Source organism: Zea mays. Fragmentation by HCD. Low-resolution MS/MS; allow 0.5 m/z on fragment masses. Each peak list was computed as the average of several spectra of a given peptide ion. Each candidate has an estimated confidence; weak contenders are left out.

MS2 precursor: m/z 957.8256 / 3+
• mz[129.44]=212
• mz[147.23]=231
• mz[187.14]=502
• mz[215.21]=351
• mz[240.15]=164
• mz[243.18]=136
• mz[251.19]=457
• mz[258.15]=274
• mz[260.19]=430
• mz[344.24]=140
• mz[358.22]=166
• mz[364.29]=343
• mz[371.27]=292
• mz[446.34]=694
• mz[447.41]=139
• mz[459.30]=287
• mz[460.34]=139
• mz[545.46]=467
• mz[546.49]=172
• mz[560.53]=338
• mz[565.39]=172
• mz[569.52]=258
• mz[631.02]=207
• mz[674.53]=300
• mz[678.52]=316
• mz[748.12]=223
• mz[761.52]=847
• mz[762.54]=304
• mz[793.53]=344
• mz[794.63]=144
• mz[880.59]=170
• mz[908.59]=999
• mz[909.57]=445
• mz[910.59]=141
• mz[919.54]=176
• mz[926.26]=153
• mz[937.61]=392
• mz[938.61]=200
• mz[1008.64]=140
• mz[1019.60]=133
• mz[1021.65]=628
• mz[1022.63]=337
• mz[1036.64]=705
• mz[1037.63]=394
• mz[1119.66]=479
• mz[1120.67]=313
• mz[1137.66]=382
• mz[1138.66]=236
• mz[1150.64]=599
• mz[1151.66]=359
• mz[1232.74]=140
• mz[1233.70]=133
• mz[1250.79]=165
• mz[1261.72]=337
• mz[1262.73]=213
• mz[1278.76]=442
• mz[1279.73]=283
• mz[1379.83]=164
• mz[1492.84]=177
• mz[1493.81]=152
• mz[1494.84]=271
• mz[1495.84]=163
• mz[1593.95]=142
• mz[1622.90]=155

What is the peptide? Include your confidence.
LHISNLDSGVTIEDVQELFSEVGELK
Estimated confidence: firm, 99%
Other contenders: -

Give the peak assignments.
147.23 (y1+), 243.18 (y2-NH3+), 251.19 (b2+), 260.19 (y2+), 364.29 (b3+), 371.27 (y3-H2O+), 446.34 (y4+), 447.41 (y4+ M+1), 545.46 (y5+), 546.49 (y5+ M+1), 565.39 (b5+), 569.52 (b11++), 674.53 (y6+), 678.52 (b6+), 748.12 (b14++), 761.52 (y7+), 762.54 (y7+ M+1), 793.53 (b7+), 794.63 (b7+ M+1), 880.59 (b8+), 908.59 (y8+), 909.57 (y8+ M+1), 919.54 (b9-H2O+), 926.26 (b17++), 937.61 (b9+), 938.61 (b9+ M+1), 1008.64 (a10+), 1019.60 (b10-NH3+), 1021.65 (y9+), 1022.63 (y9+ M+1), 1036.64 (b10+), 1037.63 (b10+ M+1), 1119.66 (b11-H2O+), 1120.67 (b11-H2O+ M+1), 1137.66 (b11+), 1138.66 (b11+ M+1), 1150.64 (y10+), 1151.66 (y10+ M+1), 1232.74 (b12-H2O+), 1250.79 (b12+), 1261.72 (y11-NH3+), 1262.73 (y11-NH3+ M+1), 1278.76 (y11+), 1279.73 (y11+ M+1), 1379.83 (b13+ or y25++), 1492.84 (y13+), 1493.81 (y13+ M+1), 1494.84 (b14+), 1495.84 (b14+ M+1), 1593.95 (b15+)

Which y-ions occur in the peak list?
y1, y2, y4, y5, y6, y7, y8, y9, y10, y11 and y13.

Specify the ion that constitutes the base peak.
Ion y8+ is the peak at m/z 908.59: the last 8 residues (FSEVGELK), charge 1+.